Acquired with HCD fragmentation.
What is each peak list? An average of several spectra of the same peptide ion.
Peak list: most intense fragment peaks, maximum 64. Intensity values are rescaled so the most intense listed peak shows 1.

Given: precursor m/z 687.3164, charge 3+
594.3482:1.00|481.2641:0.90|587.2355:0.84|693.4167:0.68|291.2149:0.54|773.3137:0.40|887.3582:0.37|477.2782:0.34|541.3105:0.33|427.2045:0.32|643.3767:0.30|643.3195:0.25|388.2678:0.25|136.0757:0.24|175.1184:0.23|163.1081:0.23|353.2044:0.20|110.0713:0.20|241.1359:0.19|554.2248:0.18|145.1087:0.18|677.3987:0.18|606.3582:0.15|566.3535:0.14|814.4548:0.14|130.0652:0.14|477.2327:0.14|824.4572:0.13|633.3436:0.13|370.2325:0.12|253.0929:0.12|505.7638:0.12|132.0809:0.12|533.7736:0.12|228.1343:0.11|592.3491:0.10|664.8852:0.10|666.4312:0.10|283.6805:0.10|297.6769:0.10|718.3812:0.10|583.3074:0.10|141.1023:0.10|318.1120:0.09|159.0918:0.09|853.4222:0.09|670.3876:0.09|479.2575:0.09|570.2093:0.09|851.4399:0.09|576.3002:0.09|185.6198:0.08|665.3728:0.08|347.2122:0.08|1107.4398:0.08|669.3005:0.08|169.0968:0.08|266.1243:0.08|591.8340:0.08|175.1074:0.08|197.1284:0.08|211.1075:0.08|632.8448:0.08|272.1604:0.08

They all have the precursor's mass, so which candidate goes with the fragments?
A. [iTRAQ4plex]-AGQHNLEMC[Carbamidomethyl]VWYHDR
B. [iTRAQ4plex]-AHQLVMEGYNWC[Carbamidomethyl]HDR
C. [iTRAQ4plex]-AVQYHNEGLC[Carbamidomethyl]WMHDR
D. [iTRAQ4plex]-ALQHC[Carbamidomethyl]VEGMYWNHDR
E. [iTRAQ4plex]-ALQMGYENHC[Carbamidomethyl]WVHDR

B, i.e. [iTRAQ4plex]-AHQLVMEGYNWC[Carbamidomethyl]HDR.

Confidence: 0.99
Ions assigned:
175.12  y1 +R
427.20  y3 +HD
587.24  y4 +C[Carbamidomethyl]
773.31  y5 +W
887.36  y6 +N
1107.44  y8 +GY
554.22  y8++
353.20  b2 +[iTRAQ4plex]-AH
481.26  b3 +Q
241.14  b3++
594.35  b4 +L
297.68  b4++
693.42  b5 +V
347.21  b5++
824.46  b6 +M
505.76  b8++ +EG
570.21  y4-NH3
566.35  a4
253.09  int HD
266.12  int HQ
318.11  int MEG
110.07  imm(H)
136.08  imm(Y)
159.09  imm(W)
145.11  tag ion